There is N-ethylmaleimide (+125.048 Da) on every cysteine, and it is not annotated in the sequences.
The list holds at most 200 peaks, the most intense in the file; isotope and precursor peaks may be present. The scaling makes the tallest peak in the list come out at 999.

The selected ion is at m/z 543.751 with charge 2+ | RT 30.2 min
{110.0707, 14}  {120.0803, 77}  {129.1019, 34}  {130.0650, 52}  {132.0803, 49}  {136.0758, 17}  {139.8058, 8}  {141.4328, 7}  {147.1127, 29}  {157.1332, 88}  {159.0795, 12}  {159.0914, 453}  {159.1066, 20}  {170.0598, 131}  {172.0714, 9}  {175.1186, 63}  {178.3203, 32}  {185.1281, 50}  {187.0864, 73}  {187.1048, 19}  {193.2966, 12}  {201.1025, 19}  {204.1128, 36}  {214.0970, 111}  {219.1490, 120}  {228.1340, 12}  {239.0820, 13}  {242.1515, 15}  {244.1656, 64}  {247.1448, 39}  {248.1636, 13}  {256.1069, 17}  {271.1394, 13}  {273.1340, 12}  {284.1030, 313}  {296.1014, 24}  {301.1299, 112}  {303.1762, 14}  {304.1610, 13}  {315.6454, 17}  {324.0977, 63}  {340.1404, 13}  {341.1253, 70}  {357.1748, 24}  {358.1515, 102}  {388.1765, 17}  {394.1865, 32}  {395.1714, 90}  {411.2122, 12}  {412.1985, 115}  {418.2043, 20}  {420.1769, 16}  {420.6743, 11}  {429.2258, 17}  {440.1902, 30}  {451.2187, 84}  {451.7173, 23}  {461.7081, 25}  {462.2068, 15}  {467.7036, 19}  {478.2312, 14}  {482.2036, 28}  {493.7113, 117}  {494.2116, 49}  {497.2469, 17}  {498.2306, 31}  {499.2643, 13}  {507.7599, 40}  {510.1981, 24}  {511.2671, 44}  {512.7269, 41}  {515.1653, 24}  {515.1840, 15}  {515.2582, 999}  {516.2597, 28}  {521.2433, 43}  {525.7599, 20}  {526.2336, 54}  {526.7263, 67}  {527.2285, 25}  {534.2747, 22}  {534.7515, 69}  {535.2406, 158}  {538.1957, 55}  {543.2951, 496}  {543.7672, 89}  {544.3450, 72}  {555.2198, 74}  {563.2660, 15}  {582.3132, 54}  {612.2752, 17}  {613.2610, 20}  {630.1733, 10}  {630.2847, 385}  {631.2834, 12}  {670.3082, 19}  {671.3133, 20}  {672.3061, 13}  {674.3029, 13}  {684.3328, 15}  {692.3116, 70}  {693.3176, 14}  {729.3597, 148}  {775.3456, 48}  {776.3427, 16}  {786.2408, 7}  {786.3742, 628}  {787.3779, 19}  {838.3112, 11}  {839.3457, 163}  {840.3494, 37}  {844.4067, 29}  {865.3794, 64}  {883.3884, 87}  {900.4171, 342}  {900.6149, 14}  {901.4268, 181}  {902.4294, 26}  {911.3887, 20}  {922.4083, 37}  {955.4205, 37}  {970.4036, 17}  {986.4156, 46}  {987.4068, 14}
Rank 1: WNGVDPNER (99%)
Molecular formula: C46H67N15O16
Calculated monoisotopic mass: 1085.4890 Da
Bonds covered: 8 of 8
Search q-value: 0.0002
Source protein: Ribokinase-like protein (AAT19DRAFT_14946, A0A2T0A992)
Species: Rhodotorula toruloides
Measured neutral mass: 1085.487 Da
Residues the ladder does not order: none
Fragment matches: [(175.1186, "y1 +R"), (304.1610, "y2 +E"), (418.2043, "y3 +N"), (515.2582, "y4 +P"), (630.2847, "y5 +D"), (315.6454, "y5^2"), (729.3597, "y6 +V"), (786.3742, "y7 +G"), (900.4171, "y8 +N"), (301.1299, "b2 +WN"), (358.1515, "b3 +G"), (497.2469, "y4-H2O"), (498.2306, "y4-NH3"), (612.2752, "y5-H2O"), (613.2610, "y5-NH3"), (883.3884, "y8-NH3"), (284.1030, "b2-NH3"), (340.1404, "b3-H2O"), (341.1253, "b3-NH3"), (440.1902, "b4-NH3"), (555.2198, "b5-NH3"), (273.1340, "a2"), (534.7515, "p-H2O^2"), (535.2406, "p-NH3^2"), (172.0714, "NG internal"), (271.1394, "NGV internal"), (159.0914, "Imm-W"), (516.2597, "y4 13C"), (631.2834, "y5 13C"), (787.3779, "y7 13C"), (901.4268, "y8 13C"), (902.4294, "y8 13C2")]

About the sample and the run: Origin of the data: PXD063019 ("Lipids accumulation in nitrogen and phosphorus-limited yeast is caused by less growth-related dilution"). The study's record names Yarrowia lipolytica and Rhodotorula toruloides. Recorded for this sample: strain: IFO0880; material: cells; method: label-free data-dependent acquisition, Orbitrap Fusion Lumos. Proteins were proteolysed with trypsin. Fragmentation was carried out by HCD.